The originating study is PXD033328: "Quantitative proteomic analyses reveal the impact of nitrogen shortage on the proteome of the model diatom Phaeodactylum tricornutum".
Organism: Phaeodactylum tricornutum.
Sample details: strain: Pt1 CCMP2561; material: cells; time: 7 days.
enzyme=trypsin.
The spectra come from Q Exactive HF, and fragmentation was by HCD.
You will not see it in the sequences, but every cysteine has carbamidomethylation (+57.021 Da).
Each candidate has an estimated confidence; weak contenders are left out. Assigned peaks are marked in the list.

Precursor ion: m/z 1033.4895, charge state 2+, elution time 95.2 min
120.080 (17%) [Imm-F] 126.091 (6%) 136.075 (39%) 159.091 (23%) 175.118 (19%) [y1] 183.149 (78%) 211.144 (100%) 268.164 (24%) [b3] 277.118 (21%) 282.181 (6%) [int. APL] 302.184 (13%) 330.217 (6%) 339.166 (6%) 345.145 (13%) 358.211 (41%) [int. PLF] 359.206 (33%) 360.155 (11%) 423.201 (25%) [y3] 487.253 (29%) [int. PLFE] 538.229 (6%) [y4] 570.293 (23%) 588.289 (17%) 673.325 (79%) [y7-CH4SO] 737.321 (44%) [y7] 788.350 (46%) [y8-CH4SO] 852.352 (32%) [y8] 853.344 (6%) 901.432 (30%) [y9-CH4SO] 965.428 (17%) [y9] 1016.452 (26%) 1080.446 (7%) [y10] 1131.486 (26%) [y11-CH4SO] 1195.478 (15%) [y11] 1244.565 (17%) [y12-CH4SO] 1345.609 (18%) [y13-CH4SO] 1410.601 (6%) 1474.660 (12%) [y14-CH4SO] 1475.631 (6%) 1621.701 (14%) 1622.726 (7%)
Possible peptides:
1. VAPLFETLDDLN(deam)GAADTM(ox)R (0.99)
Modifications: deamidation on N12 and oxidation on M18
Chemical formula: C88H140N22O33S
Matched intensity: 53%
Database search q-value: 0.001
Residues whose order the peaks leave open: V1-P3, L4-L8, G13-A15, T17-M18